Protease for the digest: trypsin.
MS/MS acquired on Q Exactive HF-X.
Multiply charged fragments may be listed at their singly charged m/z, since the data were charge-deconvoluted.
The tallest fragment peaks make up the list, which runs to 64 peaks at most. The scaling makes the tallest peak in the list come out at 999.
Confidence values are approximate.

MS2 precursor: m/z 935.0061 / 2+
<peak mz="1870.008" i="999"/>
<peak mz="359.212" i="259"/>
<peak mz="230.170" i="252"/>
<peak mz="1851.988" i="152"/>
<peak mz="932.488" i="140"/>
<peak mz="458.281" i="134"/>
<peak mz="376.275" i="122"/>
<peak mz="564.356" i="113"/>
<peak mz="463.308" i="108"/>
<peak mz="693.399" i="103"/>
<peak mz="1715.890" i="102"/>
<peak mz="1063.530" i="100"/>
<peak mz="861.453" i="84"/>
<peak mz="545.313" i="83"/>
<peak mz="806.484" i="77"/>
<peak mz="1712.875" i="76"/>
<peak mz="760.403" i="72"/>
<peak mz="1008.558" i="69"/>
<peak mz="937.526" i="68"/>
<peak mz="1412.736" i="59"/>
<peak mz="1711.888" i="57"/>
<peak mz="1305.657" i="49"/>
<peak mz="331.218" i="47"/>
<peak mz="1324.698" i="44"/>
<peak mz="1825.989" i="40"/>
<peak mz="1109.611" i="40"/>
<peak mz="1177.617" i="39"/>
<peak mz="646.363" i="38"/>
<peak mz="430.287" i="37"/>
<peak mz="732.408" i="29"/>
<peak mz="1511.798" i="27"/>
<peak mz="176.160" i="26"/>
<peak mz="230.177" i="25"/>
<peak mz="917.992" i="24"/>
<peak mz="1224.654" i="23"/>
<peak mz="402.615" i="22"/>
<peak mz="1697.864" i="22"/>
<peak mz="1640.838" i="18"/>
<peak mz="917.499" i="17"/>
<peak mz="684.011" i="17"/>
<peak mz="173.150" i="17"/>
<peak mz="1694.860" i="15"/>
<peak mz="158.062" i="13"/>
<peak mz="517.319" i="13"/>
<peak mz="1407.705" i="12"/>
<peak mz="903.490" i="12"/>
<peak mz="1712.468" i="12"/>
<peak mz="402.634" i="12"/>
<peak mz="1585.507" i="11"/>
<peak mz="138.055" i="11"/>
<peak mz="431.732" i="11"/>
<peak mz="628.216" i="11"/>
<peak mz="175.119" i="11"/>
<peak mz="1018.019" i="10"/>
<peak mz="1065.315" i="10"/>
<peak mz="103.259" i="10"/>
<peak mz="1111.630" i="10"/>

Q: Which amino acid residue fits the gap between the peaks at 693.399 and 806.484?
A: Peak-to-peak difference 113.085; matches leucine or isoleucine (L/I), residue mass 113.084.

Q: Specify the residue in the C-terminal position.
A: K, lysine.

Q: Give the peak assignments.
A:
y1 +K(tmt)	376.275
y2 +S	463.308
y3 +T	564.356
y4 +Q(deam)	693.399
y5 +I	806.484
y6 +M	937.526
y7 +A	1008.558
y8 +T	1109.611
y10 +TN	1324.698
b1 +(tmt)-E	359.212
b2 +V	458.281
b3 +S	545.313
b4 +T	646.363
b5 +N	760.403
b6 +T	861.453
b7 +A	932.488
b8 +M	1063.530
b10 +IQ(deam)	1305.657
a1	331.218
a2	430.287
a3	517.319
a5	732.408
cleaved tag	230.170

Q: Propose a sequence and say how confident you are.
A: (tmt)-EVSTNTAMIQ(deam)TSK(tmt) (prob. 99%)

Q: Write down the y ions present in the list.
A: y1, y2, y3, y4, y5, y6, y7, y8 and y10.

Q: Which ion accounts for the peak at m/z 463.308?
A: m/z 463.308 = y2; the last 2 residues (SK), charge 1+.